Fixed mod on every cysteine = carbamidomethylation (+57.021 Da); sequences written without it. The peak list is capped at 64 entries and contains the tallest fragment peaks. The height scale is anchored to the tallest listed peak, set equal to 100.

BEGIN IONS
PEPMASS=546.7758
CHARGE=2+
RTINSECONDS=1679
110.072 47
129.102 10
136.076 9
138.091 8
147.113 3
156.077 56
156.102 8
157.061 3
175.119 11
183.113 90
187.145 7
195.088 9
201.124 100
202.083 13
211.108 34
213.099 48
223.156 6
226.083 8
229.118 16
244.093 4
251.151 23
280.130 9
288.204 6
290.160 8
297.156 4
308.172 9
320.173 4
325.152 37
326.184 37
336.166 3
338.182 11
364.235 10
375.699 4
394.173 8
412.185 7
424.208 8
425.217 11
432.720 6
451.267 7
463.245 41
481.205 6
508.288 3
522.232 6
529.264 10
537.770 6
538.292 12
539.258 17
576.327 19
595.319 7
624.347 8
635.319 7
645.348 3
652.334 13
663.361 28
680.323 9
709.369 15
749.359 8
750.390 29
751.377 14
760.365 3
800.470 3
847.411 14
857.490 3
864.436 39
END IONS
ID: EVNSSLHLGH
Estimated probability: 99%
Chemical formula: C46H73N15O16
Precursor error: +1.0 ppm
Species: Homo sapiens
Order taken from the database: E1-V2
Fragment matches: 110.07 [imm. H], 156.08 [y1+], 195.09 [y2-H2O+], 201.12 [a2+], 202.08 [internal-NS], 211.11 [b2-H2O+], 213.10 [y2+], 223.16 [internal-LH-CO], 229.12 [b2+], 251.15 [internal-LH], 308.17 [y3-H2O+], 320.17 [internal-SLH-H2O], 325.15 [b3-H2O+], 326.18 [y3+], 338.18 [internal-SLH], 364.24 [internal-LHL], 375.70 [y7++], 412.19 [b4-H2O+], 424.21 [y8-NH3++], 425.22 [internal-SSLH], 432.72 [y8++], 451.27 [internal-SLHL], 463.25 [y4+], 537.77 [p-H2O++], 576.33 [y5+], 645.35 [y6-H2O+], 663.36 [y6+], 749.36 [b7-H2O+], 750.39 [y7+], 847.41 [y8-NH3+], 864.44 [y8+]

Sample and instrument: Species of origin: Homo sapiens. MS/MS fragmentation: HCD.